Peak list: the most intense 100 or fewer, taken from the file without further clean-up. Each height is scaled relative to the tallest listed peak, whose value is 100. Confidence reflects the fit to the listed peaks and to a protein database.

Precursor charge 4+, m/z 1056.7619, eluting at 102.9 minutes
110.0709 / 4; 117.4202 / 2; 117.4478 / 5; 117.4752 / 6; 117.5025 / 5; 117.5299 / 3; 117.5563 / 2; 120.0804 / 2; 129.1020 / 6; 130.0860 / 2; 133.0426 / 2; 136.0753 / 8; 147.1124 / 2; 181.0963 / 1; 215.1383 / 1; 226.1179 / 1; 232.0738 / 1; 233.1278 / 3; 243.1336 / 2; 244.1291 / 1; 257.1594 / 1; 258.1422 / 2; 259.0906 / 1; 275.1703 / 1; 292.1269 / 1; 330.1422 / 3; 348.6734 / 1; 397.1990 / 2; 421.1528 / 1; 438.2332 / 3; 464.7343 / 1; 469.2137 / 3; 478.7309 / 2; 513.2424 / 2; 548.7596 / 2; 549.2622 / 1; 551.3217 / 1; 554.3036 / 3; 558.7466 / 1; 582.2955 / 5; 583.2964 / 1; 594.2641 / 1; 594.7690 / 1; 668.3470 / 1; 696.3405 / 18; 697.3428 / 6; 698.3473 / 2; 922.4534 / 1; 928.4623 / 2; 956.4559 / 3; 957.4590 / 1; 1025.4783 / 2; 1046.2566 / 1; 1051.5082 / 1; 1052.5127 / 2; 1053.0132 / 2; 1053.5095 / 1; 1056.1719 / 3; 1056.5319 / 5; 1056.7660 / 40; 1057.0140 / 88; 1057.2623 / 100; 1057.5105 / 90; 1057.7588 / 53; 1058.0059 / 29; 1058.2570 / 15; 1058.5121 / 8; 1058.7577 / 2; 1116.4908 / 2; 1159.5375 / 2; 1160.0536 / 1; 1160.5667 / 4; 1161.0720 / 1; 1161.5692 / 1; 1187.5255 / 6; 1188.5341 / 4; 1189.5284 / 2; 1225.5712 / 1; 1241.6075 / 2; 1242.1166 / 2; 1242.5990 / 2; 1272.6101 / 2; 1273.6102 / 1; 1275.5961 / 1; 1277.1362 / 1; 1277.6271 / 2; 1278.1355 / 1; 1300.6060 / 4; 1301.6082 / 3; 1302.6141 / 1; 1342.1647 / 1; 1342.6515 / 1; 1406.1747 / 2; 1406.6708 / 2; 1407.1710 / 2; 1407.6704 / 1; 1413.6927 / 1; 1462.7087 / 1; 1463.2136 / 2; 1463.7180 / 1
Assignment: RN[-17.0265]GTGINPYC[+57.0215]ALIEEAYGLDKIEFLQSHENQEIYQK - 70%; else none of these - 30%
Measured neutral mass: 4223.018 Da
Marked peaks: Imm-H (110.0709) | Imm-F (120.0804) | y1-18 (129.1020) | y1-17 (130.0860) | Imm-C(cam) (133.0426) | Imm-Y (136.0753) | y1 (147.1124) | int IE-28 (215.1383) | int C[+57.0215]A (232.0738) | int IE (243.1336) | int DK (244.1291) | y2-18 (257.1594) | y2-17 (258.1422) | int EE (259.0906) | y2 (275.1703) | int YQ (292.1269) | b7^2+ (348.6734) | b8^2+ (397.1990) | int PYC[+57.0215] (421.1528) | y3 (438.2332) | b5 (469.2137) | b9^2+ (478.7309) | y4 (551.3217) | a6 (554.3036) | b10^2+ (558.7466) | b6 (582.2955) | b6 iso1 (583.2964) | b11^2+ (594.2641) | b11^2+ iso1 (594.7690) | a7 (668.3470) | b7 (696.3405) | b7 iso1 (697.3428) | b7 iso2 (698.3473) | y7 (922.4534) | a9 (928.4623) | b9 (956.4559) | b9 iso1 (957.4590) | y8 (1051.5082) | p-17^4+ (1052.5127) | p^4+ (1056.7660) | p^4+ iso1 (1057.0140) | p^4+ iso2 (1057.2623) | p^4+ iso3 (1057.5105) | b10 (1116.4908) | b21^2+ (1160.0536) | b11 (1187.5255) | b11 iso1 (1188.5341) | b11 iso2 (1189.5284) | y20^2+ (1241.6075) | y20^2+ iso1 (1242.1166) | b23-17^2+ (1272.6101) | y10 (1275.5961) | y21^2+ (1277.1362) | y21^2+ iso1 (1277.6271) | y21^2+ iso2 (1278.1355) | b12 (1300.6060) | b12 iso1 (1301.6082) | b12 iso2 (1302.6141) | y23^2+ (1406.1747) | y23^2+ iso1 (1406.6708) | y23^2+ iso2 (1407.1710) | y23^2+ iso3 (1407.6704) | b13 (1413.6927) | y24^2+ (1462.7087) | y24^2+ iso1 (1463.2136) | y24^2+ iso2 (1463.7180)

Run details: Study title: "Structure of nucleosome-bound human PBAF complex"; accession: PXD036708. The sample was sourced from Homo sapiens. Sample conditions: strain: Expi293F; material: purified recombinant PBAF complex bound to acetylated nucleosome; treatment: DSS cross-linking with ADP-BeF3. Cleaved with trypsin. Mass spectrometer: Q Exactive. Fragmentation method: HCD.